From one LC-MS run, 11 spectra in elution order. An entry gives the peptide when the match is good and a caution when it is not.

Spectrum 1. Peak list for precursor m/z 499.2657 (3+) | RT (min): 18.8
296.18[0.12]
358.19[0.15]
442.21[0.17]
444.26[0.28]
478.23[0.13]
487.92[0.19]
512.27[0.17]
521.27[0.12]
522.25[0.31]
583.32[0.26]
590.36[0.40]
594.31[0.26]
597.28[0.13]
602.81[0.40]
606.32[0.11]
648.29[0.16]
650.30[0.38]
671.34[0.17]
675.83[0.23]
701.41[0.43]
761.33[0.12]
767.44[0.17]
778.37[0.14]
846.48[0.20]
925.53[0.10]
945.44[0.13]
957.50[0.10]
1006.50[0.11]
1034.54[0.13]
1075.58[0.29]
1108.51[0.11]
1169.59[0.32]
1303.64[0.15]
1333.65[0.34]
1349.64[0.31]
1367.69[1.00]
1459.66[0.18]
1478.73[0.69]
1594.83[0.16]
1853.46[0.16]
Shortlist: {"KYETQQQKW(+15.99)LK": 0.65}
Fragment annotation:
ion	m/z
y3-H2O	444.26
b4	522.25
y4	590.36
y9(2+)	602.81
b5	650.30
y10-NH3(2+)	675.83
b6-NH3	761.33
b6	778.37
y6	846.48
y7-NH3	957.50
y8	1075.58
y10	1367.69

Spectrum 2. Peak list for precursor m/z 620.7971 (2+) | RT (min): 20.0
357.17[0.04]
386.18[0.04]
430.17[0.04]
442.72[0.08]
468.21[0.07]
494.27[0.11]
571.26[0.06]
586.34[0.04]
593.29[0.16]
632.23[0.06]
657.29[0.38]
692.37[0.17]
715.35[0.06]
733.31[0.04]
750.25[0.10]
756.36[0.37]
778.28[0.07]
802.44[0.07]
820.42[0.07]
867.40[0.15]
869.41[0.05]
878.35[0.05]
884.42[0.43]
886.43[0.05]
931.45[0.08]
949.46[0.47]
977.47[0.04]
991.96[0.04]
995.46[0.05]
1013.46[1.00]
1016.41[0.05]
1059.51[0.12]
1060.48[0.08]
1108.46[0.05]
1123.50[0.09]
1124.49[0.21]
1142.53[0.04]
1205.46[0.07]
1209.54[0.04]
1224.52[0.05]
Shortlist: {"VQEQVM(+31.99)M(+15.99)TVK": 0.90}
Fragment annotation:
ion	m/z
b3	357.17
y7(2+)	442.72
b4-NH3	468.21
y4	494.27
y9(2+)	571.26
y5	657.29
y6-CH4SO	692.37
y6	756.36
y7-CH4SO	820.42
y7-NH3	867.40
y7	884.42
y8-CH4SO	949.46
y8-H2O	995.46
y8	1013.46
y9-H2O	1123.50
y9-NH3	1124.49

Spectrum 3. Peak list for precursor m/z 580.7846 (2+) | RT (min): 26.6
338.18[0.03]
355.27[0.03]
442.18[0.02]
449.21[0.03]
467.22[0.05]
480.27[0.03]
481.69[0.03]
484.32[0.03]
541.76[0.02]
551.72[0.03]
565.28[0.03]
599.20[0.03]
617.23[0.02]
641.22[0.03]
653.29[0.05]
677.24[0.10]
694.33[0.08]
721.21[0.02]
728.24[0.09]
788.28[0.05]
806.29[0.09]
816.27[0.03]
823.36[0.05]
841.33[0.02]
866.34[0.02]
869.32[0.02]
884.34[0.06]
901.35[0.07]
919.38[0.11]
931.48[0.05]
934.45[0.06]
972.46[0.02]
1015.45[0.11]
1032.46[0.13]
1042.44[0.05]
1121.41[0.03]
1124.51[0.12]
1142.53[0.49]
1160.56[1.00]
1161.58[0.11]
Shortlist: {"KLLEGEEYR with an aluminium ion in place of three protons (+23.958 Da) (unlocalised)": 0.90}
Fragment annotation:
ion	m/z
y2	338.18
b3	355.27
y3-H2O	449.21
y3	467.22
b4	484.32
y5	677.24
b6	694.33
y6-H2O	788.28
y6	806.29
y7-H2O	901.35
y7	919.38
y8	1032.46
p	1160.56

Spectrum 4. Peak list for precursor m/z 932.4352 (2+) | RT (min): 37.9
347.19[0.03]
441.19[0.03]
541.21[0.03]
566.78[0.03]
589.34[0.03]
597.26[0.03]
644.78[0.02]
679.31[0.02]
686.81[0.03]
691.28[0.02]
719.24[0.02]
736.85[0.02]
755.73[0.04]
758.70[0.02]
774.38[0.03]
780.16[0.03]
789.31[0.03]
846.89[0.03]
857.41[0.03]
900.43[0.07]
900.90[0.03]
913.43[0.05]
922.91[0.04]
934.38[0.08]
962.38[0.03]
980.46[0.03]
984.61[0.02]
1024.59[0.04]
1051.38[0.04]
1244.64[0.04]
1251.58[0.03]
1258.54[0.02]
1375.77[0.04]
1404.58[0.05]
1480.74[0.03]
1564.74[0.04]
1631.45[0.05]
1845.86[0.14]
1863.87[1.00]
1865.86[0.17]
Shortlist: unidentified

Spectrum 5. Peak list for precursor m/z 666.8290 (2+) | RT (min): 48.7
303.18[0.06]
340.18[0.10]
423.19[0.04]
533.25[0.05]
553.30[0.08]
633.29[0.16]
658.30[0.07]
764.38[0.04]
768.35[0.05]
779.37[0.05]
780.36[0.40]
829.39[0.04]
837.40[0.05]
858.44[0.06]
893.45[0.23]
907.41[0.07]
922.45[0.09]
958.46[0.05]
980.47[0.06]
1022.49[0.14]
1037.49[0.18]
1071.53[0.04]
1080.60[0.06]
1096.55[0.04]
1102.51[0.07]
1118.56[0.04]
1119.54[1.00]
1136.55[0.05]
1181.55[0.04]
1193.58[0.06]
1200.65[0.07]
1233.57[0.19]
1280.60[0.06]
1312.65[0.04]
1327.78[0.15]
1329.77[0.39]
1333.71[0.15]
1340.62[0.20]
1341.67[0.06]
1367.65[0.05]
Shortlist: {"VNPEIFTNN(+0.98)QR": 0.65, "VNPEIFTN(+0.98)NQR": 0.30}
The fragments leave the site open.
Fragment annotation (top candidate):
ion	m/z
y2	303.18
b4-NH3	423.19
b5	553.30
y5	633.29
y6	780.36
y7	893.45
y8	1022.49
y9-NH3	1102.51
y9	1119.54
y10	1233.57

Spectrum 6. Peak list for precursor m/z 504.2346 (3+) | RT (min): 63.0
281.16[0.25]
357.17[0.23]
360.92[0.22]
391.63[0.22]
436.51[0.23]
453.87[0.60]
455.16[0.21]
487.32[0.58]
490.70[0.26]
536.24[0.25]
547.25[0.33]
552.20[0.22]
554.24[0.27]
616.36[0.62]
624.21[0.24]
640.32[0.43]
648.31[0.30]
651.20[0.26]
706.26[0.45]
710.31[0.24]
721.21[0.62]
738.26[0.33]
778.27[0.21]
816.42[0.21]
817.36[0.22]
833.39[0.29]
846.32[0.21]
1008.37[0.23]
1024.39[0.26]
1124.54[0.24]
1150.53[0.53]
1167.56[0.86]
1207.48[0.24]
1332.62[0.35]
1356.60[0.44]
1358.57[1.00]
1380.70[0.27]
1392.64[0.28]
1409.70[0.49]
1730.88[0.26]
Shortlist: {"TNQGNQDLENLIK with an aluminium ion in place of three protons (+23.958 Da); the site is not settled": 0.40}
Fragment annotation:
ion	m/z
y4	487.32
y9-NH3(2+)	547.25
y5	616.36
y11(2+)	648.31
b9	1024.39
y10-NH3	1150.53
y10	1167.56
y12-NH3	1392.64

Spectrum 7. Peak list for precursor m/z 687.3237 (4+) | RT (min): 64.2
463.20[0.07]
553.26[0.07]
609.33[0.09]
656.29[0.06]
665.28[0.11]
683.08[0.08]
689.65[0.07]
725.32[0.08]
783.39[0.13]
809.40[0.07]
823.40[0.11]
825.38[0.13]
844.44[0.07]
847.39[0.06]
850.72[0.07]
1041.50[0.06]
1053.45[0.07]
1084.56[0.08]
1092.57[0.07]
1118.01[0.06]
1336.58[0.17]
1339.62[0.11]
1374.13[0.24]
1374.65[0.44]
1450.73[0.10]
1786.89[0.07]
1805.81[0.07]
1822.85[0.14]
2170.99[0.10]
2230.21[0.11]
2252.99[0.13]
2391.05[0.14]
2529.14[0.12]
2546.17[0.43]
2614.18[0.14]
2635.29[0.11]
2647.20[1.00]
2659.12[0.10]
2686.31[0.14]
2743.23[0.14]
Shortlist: {"VTGVHEEATEEDIHDKFAEYGEIK": 0.90}
Fragment annotation:
ion	m/z
y5	609.33
p-NH3(4+)	683.08
y7	809.40
b8	823.40
y14(2+)	847.39
y9	1084.56
y19-H2O(2+)	1118.01
y15-NH3	1805.81
y15	1822.85
y19	2252.99
y22-NH3	2529.14
y22	2546.17
y23	2647.20

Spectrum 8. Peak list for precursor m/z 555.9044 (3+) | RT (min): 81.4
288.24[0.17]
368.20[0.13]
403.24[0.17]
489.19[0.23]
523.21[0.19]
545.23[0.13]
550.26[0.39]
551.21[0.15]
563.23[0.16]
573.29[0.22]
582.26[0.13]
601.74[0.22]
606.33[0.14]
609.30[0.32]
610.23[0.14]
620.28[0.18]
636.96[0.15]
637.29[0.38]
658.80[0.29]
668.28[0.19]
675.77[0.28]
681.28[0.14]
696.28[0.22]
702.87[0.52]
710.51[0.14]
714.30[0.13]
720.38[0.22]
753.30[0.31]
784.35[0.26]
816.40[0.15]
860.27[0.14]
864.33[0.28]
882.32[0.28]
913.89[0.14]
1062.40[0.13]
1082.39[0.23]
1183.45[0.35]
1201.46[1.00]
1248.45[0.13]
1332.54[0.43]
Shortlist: {"DSLLQDGEFSM(+15.99)DLR with an aluminium ion in place of three protons (+23.958 Da) (unlocalised)": 0.40}
Fragment annotation:
ion	m/z
y4	550.26
y5-CH4SO	573.29
y10-H2O(2+)	610.23
y5-NH3	620.28
y5	637.29
a6	668.28
y11(2+)	675.77
b6	696.28
b7	753.30
y6	784.35
b8-H2O	864.33
y11-H2O	1332.54

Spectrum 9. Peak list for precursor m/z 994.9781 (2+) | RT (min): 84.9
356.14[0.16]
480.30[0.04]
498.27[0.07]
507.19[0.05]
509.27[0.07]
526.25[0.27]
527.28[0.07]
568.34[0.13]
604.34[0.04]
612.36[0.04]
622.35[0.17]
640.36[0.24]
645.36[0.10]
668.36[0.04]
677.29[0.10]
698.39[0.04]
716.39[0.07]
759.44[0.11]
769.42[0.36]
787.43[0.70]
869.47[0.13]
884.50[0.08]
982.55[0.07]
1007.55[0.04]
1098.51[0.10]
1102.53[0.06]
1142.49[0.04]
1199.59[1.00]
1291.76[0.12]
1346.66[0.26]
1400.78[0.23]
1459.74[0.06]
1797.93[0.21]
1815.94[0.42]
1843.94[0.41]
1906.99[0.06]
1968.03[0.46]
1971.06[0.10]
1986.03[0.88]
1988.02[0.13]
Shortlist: no peptide assigned

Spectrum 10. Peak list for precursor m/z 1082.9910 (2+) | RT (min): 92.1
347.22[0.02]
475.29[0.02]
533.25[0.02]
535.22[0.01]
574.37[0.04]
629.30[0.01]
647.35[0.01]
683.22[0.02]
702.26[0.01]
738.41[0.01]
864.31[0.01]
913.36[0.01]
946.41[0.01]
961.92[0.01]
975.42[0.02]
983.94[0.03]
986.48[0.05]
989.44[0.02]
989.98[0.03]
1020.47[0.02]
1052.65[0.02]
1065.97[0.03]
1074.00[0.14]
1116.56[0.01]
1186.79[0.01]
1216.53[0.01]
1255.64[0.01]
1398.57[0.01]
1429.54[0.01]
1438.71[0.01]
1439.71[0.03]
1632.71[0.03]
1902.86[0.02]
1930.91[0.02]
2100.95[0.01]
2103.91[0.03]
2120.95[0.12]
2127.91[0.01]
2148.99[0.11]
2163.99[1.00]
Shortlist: {"QAWFIENEEQEYVQTVK with an aluminium ion in place of three protons (+23.958 Da); the site is not settled": 0.40}
Fragment annotation:
ion	m/z
y3	347.22
y4	475.29
b4	533.25
b5-NH3	629.30
b7	913.36
p-H2O(2+)	1074.00
y13	1632.71

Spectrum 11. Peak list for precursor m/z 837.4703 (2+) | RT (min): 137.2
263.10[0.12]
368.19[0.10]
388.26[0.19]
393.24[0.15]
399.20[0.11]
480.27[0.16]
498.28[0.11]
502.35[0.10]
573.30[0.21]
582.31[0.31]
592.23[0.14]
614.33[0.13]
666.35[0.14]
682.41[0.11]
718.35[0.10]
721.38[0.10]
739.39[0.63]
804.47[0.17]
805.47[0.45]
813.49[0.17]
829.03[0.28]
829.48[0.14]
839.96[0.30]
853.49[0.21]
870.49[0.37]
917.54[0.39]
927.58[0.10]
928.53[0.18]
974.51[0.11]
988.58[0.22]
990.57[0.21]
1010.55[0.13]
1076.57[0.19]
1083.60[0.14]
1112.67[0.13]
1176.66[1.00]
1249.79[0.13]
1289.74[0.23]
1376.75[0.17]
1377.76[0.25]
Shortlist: {"SPISITSALGM(+15.99)VLLGAK": 0.90}
Fragment annotation:
ion	m/z
y4	388.26
b5-H2O	480.27
b5	498.28
b8-H2O	739.39
y8	804.47
p-CH4SO(2+)	805.47
b9	870.49
y9	917.54
y10	988.58
b11-CH4SO	1010.55
y12-CH4SO	1112.67
y12	1176.66
y13	1289.74

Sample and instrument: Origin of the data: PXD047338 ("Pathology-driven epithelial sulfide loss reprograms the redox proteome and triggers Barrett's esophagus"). Sampled organism(s): Homo sapiens. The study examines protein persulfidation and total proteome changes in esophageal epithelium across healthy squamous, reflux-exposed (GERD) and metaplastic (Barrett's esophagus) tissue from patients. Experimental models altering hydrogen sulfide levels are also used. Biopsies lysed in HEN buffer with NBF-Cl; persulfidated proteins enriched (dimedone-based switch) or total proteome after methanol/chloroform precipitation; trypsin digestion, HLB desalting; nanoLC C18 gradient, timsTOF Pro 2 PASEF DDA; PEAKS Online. The sample: material: esophageal biopsy. Digestion enzyme: trypsin. The mass spectrometer used for acquisition was timsTOF Pro 2.